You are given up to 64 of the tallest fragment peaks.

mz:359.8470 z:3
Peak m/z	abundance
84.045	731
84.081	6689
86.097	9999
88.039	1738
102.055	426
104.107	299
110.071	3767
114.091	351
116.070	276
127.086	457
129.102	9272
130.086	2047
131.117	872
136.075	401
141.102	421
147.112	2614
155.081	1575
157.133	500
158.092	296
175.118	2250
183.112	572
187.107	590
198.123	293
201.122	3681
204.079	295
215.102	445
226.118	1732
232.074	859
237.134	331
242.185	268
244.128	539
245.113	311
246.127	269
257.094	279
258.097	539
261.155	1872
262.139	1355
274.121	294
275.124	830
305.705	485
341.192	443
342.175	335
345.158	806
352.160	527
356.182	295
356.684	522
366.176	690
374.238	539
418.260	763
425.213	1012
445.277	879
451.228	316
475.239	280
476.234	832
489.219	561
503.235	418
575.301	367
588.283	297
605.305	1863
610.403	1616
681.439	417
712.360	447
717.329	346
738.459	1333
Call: DLHHVDVDK
How sure: 99%
Also possible: nothing close
Modifications: none
Chemical formula: C46H72N14O16
Share of listed intensity explained: 63%
Bond coverage: 7 of 8
From protein: Titin (Ttn, A2ASS6)
Residues: 19204-19212
Neutral mass: 1076.519 Da
Stretches of unproven order: D1-L2
Peak labels: 147.112 y1 | 262.139 y2 | 476.234 y4 | 575.301 y5 | 712.360 y6 | 356.684 y6^2 | 425.213 y7^2 | 366.176 b3 | 503.235 b4 | 717.329 b6 | 129.102 y1-H2O | 130.086 y1-NH3 | 244.128 y2-H2O | 245.113 y2-NH3 | 88.039 a1 | 201.122 a2 | 475.239 a4 | 352.160 internal-HVD | 451.228 internal-HVDV | 489.219 internal-HHVD | 84.081 K-NH3 immonium | 86.097 L/I immonium | 110.071 H immonium

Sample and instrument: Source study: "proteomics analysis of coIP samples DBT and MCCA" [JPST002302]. In terms of species, the sample is from Mus musculus. The sample: genotype: wild type; treatment: anti-MCCA antibody pull-down. The enzyme used for digestion was trypsin. Recorded with HCD fragmentation (instrument: Q Exactive).